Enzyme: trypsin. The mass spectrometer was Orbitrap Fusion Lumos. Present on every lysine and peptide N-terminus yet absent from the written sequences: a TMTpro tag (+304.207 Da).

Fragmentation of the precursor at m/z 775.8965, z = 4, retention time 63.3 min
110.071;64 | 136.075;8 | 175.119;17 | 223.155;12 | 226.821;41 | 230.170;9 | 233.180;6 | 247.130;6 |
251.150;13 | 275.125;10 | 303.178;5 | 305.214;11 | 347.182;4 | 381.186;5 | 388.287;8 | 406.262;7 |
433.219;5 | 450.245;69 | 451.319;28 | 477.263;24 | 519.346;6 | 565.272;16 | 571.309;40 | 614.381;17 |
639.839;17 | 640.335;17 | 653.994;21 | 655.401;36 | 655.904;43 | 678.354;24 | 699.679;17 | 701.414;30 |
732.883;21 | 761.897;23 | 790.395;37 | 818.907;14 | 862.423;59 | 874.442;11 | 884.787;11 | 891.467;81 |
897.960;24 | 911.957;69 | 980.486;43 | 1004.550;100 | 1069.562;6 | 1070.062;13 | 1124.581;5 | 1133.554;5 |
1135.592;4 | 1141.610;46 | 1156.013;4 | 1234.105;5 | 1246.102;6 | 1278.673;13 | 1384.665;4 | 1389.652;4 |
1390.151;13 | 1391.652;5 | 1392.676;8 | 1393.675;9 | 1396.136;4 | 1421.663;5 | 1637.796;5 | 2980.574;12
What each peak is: 175.119 (y1) | 303.178 (y2) | 450.245 (y3) | 565.272 (y4) | 678.354 (y5) | 891.467 (y7) | 1004.550 (y8) | 1141.610 (y9) | 571.309 (y9^2) | 1278.673 (y10) | 639.839 (y10^2) | 818.907 (y14^2) | 477.263 (b2) | 732.883 (b8^2) | 790.395 (b9^2) | 862.423 (b11^2) | 911.957 (b12^2) | 980.486 (b13^2) | 653.994 (b13^3) | 699.679 (b14^3) | 433.219 (y3-NH3) | 874.442 (y7-NH3) | 1124.581 (y9-NH3) | 223.155 (internal-HL-CO) | 247.130 (internal-HH-CO) | 251.150 (internal-HL) | 275.125 (internal-HH) | 381.186 (internal-SGVH) | 110.071 (immonium H) | 136.075 (immonium Y) | 305.214 (whole tag) | 640.335 (y10^2 13C)
Sequence: GDYGGYKDDSGVHHLNVLDFQR (prob. 99%)
PTMs: only the fixed ones
Backbone bonds with an ion: 13 of 21
Order taken from the database: G1-D2, Y3-D8, S10-G11, N16-V17